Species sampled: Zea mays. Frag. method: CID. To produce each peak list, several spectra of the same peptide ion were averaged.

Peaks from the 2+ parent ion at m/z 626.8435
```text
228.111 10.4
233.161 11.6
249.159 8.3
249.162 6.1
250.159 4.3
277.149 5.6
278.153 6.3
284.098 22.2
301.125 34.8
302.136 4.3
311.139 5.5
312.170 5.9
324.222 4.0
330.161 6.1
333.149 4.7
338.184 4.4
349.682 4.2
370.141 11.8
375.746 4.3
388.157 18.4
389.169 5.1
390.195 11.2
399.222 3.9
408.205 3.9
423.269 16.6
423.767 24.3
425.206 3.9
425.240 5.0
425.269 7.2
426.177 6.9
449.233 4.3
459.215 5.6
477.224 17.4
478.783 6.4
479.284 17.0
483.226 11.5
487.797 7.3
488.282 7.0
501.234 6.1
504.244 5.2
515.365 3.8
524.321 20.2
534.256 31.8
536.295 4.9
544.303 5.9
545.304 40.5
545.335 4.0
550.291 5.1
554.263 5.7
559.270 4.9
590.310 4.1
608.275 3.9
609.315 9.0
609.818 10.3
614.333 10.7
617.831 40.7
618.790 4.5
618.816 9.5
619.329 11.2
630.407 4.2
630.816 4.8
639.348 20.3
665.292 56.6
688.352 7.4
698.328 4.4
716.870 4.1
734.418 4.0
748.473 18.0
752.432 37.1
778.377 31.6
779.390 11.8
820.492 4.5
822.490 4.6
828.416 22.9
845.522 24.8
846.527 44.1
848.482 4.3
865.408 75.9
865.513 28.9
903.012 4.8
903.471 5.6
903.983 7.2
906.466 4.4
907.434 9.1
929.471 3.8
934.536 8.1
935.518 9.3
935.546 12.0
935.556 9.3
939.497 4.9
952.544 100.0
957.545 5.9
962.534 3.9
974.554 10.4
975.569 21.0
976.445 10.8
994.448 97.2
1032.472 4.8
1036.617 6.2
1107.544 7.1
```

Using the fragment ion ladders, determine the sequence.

The precursor ion at m/z 626.8435 carries charge 2+, so its neutral mass is 1251.672 Da.

Here is the y series, read from the C-terminus and starting from water plus a proton (19.018):
y2 312.170: +293.152 = a mass that would fit H + R
y4 524.321: +212.151 = a mass that would fit L/I + V
y5 639.348: +115.027 = D
y6 752.432: +113.084 = L/I
y7 865.513: +113.081 = L/I
y8 952.544: +87.031 = S
How far from the last y ion to MH+? 300.14 = a mass that would fit H + Y, or N + W

The b series is read from the N-terminus and starts from a proton (1.007):
b2 301.125: +300.118 = a mass that would fit H + Y, or N + W
b3 388.157: +87.032 = S
b4 501.234: +113.077 = L/I
b 828.416: +327.182 = a gap, left open
From the last b ion to the whole peptide (MH+ - H2O): 406.25 = a gap, left open

Given the precursor mass, the b ion at 828.416 and the y ion at 524.321 break bonds that are 99.05 apart: V
Given the precursor mass, the b ion at 828.416 and the y ion at 312.170 break bonds that are 113.10 apart: L/I

So far the sequence reads [gap 300.118]SLLDVL[gap 293.152], with masses in place of the unread parts. Mass does not tell L from I, so L stands for either.

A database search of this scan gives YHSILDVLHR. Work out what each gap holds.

YH weighs 300.122, for the gap of 300.118.
HR weighs 293.160, for the gap of 293.152.
Peptide mass: 1251.672 Da (calculated).

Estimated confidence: 0.99
Interpreted peaks:
301.13 → b2
312.17 → y2
370.14 → b3-H2O
388.16 → b3
483.23 → b4-H2O
501.23 → b4
524.32 → y4
536.30 → y9-H2O^2+
545.30 → y9^2+
617.83 → prec-H2O^2+
639.35 → y5
734.42 → y6-H2O
752.43 → y6
828.42 → b7
848.48 → y7-NH3
865.51 → y7
934.54 → y8-H2O
935.52 → y8-NH3
952.54 → y8